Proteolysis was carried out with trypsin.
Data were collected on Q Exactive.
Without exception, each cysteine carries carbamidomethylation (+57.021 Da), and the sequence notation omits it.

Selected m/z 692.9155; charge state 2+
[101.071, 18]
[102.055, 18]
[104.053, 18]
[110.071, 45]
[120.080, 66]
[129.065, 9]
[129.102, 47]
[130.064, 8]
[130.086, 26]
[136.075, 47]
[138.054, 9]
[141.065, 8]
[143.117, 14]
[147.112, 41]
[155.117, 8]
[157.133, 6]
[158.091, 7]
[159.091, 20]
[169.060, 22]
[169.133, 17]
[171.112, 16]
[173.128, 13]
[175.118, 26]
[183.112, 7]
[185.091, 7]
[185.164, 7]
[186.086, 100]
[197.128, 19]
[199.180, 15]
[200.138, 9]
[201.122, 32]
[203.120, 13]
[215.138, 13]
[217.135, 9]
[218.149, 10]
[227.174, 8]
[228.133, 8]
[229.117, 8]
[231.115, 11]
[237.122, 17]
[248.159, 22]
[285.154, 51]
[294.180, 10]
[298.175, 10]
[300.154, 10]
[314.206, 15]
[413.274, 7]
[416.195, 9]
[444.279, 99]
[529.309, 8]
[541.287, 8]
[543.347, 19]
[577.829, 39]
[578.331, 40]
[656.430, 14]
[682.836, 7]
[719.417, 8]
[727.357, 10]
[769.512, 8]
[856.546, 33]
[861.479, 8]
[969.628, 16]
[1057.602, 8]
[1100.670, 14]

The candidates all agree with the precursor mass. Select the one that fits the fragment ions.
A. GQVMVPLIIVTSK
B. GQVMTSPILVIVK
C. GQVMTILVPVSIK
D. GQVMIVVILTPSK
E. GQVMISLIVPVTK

E fits best.

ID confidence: 99%
Matched peaks: 101.071 -> imm(Q); 104.053 -> imm(M); 129.102 -> y1-H2O; 130.086 -> y1-NH3; 147.112 -> y1; 158.091 -> a2; 169.060 -> b2-NH3; 186.086 -> b2; 248.159 -> y2; 285.154 -> b3; 298.175 -> internal PVT; 314.206 -> internal ISL; 413.274 -> internal SLIV; 416.195 -> b4; 444.279 -> y4; 543.347 -> y5; 656.430 -> y6; 769.512 -> y7; 856.546 -> y8; 969.628 -> y9; 1100.670 -> y10